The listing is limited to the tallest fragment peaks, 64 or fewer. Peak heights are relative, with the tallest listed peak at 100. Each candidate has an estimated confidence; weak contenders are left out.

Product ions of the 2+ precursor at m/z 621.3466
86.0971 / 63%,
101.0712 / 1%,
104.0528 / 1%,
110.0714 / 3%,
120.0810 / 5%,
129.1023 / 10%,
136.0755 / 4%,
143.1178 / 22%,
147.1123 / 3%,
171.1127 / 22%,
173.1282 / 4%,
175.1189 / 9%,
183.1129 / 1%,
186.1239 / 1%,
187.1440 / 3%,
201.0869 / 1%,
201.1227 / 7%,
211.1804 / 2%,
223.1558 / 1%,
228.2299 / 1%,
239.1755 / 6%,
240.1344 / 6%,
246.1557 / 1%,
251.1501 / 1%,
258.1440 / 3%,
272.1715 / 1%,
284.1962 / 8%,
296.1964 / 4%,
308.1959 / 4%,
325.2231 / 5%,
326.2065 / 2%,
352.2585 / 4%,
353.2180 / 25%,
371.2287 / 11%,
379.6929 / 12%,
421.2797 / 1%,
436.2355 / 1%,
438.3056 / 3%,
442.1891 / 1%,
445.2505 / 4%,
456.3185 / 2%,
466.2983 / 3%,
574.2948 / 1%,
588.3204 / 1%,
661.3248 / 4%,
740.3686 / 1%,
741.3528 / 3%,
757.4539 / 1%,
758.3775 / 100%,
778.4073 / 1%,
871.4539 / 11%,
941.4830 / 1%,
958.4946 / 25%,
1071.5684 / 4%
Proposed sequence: GILSLPSEQAAR
Confidence: near certain, 99%
PTMs: none; Formula: C53H92N16O18; Calculated monoisotopic mass: 1240.6776 Da; Mass error: +0.9 ppm; Backbone bonds with an ion: 9 of 11; Species: Caulobacter vibrioides; Residues the ladder does not order: G1-I2, Q9-A10
Peak annotations:
86.0971 / 63% <imm L/I>,
101.0712 / 1% <imm Q>,
104.0528 / 1% <?>,
110.0714 / 3% <?>,
120.0810 / 5% <?>,
129.1023 / 10% <?>,
136.0755 / 4% <?>,
143.1178 / 22% <a2>,
147.1123 / 3% <?>,
171.1127 / 22% <b2>,
173.1282 / 4% <LS-CO internal>,
175.1189 / 9% <y1>,
183.1129 / 1% <LS-H2O internal>,
186.1239 / 1% <?>,
187.1440 / 3% <?>,
201.0869 / 1% <?>,
201.1227 / 7% <LS internal>,
211.1804 / 2% <?>,
223.1558 / 1% <?>,
228.2299 / 1% <?>,
239.1755 / 6% <?>,
240.1344 / 6% <?>,
246.1557 / 1% <y2>,
251.1501 / 1% <?>,
258.1440 / 3% <?>,
272.1715 / 1% <?>,
284.1962 / 8% <b3>,
296.1964 / 4% <?>,
308.1959 / 4% <?>,
325.2231 / 5% <?>,
326.2065 / 2% <?>,
352.2585 / 4% <?>,
353.2180 / 25% <b4-H2O>,
371.2287 / 11% <b4>,
379.6929 / 12% <y7²⁺>,
421.2797 / 1% <?>,
436.2355 / 1% <y8²⁺>,
438.3056 / 3% <?>,
442.1891 / 1% <PSEQ internal>,
445.2505 / 4% <y4>,
456.3185 / 2% <?>,
466.2983 / 3% <b5-H2O>,
574.2948 / 1% <y5>,
588.3204 / 1% <?>,
661.3248 / 4% <y6>,
740.3686 / 1% <y7-H2O>,
741.3528 / 3% <y7-NH3>,
757.4539 / 1% <?>,
758.3775 / 100% <y7>,
778.4073 / 1% <?>,
871.4539 / 11% <y8>,
941.4830 / 1% <?>,
958.4946 / 25% <y9>,
1071.5684 / 4% <y10>

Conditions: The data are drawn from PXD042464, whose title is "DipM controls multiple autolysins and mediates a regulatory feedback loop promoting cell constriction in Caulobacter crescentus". The sample material stems from Caulobacter vibrioides. Proteolysis was carried out with trypsin. Spectra from Q Exactive Plus, fragmentation method HCD.